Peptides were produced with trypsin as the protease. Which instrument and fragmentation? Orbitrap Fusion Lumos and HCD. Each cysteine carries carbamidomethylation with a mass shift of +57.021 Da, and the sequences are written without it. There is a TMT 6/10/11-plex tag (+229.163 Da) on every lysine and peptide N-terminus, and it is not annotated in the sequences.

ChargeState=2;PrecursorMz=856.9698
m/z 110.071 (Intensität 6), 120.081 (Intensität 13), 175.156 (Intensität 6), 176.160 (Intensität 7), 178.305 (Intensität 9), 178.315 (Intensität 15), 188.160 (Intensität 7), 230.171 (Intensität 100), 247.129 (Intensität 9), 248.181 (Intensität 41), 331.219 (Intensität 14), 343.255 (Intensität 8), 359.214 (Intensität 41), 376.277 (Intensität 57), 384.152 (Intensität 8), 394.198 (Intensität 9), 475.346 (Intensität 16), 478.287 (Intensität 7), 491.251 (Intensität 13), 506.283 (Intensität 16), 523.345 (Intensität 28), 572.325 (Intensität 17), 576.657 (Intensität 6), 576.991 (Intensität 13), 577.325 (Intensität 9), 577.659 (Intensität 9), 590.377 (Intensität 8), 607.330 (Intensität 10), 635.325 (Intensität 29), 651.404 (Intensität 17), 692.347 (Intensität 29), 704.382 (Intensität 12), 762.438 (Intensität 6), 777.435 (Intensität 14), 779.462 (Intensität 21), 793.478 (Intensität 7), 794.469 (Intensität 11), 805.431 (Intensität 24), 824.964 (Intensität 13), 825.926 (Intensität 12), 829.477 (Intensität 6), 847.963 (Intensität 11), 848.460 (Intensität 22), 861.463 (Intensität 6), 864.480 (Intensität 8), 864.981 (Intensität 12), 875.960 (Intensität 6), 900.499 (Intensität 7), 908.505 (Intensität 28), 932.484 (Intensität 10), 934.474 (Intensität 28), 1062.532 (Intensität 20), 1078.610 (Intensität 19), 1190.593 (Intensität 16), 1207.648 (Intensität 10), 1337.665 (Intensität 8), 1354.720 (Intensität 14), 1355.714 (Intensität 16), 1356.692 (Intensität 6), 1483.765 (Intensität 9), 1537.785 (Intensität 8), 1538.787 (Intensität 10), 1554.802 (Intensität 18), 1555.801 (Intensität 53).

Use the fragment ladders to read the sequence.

A neutral mass of 1711.925 Da follows from the precursor at m/z 856.9698 with charge 2+.

y ladder as read from the C-terminus, with water plus a proton (19.018) as the base:
y1 376.277: +357.259 = K(+229.16)
y2 523.345: +147.068 = F
y3 651.404: +128.059 = Q
y4 779.462: +128.058 = Q
y5 908.505: +129.043 = E
y7 1078.610: +170.105 = a gap that may be A + V, or G + L/I (this step gives no order)
y8 1207.648: +129.038 = E
y9 1354.720: +147.072 = F
Step from the final y ion to the whole peptide (MH+): 358.21 = E with the terminal +229.16

b-ion ladder, read starting at the N-terminus, from a single proton (1.007):
b1 359.214: +358.207 = E with the terminal +229.16
b2 506.283: +147.069 = F
b3 635.325: +129.042 = E
b4 692.347: +57.022 = G
b5 805.431: +113.084 = L/I
b6 934.474: +129.043 = E
b7 1062.532: +128.058 = Q
b8 1190.593: +128.061 = Q
b9 1337.665: +147.072 = F
Whole peptide (MH+, less water) minus the last b ion: 357.26 = K(+229.16)

The sequence assigned to this spectrum is EFEGIEQQFK, and its computed mass is 1711.919 Da. The steps do not tell L from I, so the letters chosen there are not shown by the ladders.

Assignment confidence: 0.99
Fragment annotation:
120.081  Imm-F
230.171  intact tag
331.219  a1
359.214  b1
376.277  y1
478.287  a2
506.283  b2
523.345  y2
607.330  a3
635.325  b3
651.404  y3
692.347  b4
762.438  y4-NH3
777.435  a5
779.462  y4
805.431  b5
847.963  precursor-H2O++
848.460  precursor-NH3++
908.505  y5
934.474  b6
1062.532  b7
1078.610  y7
1190.593  b8
1207.648  y8
1337.665  b9
1354.720  y9
1355.714  y9 M+1